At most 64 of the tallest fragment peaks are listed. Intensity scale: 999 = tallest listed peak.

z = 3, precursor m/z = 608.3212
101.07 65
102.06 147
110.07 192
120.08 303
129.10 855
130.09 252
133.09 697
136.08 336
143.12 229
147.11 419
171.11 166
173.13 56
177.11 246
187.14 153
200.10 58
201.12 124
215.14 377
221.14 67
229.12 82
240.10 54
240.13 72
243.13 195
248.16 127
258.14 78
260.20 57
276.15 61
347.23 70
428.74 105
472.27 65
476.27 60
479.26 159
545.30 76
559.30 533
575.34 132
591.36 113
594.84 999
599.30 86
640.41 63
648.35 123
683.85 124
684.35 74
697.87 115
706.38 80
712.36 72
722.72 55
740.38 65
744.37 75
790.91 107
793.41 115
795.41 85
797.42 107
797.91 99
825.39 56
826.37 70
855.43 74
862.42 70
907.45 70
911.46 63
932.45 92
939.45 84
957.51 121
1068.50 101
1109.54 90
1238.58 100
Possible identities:
  IETLKETTNSMVESIK	high, 99%
Modified residues: none
Mass error: +1.3 ppm
Intensity explained: 39%
Backbone bonds with an ion: 14 of 15
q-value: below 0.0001
Protein: Oxysterol-binding protein-related protein 9 (OSBPL9, Q96SU4)
Taxon: Homo sapiens
Precursor neutral mass: 1821.942 Da
Stretches of unproven order: none
Peak assignments: y1 (147.11), y2 (260.20), y3 (347.23), y4 (476.27), y5 (575.34), y6 (706.38), y7 (793.41), y8 (907.45), y10 (1109.54), y11 (1238.58), y12^2+ (683.85), y13^2+ (740.38), y14^2+ (790.91), y15^2+ (855.43), b2 (243.13), b10^2+ (559.30), y1-18 (129.10), y1-17 (130.09), a2 (215.14), ETLK internal (472.27), imm. E (102.06)

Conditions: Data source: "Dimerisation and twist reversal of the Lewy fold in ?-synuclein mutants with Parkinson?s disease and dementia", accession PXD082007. Species of origin: Homo sapiens. Experimental condition: material: brain; extract: sarkosyl-insoluble fraction; clinical group: Parkinson's disease; method: label-free LC-MS/MS, Q Exactive Plus. Cleaved with trypsin. Frag. method: HCD.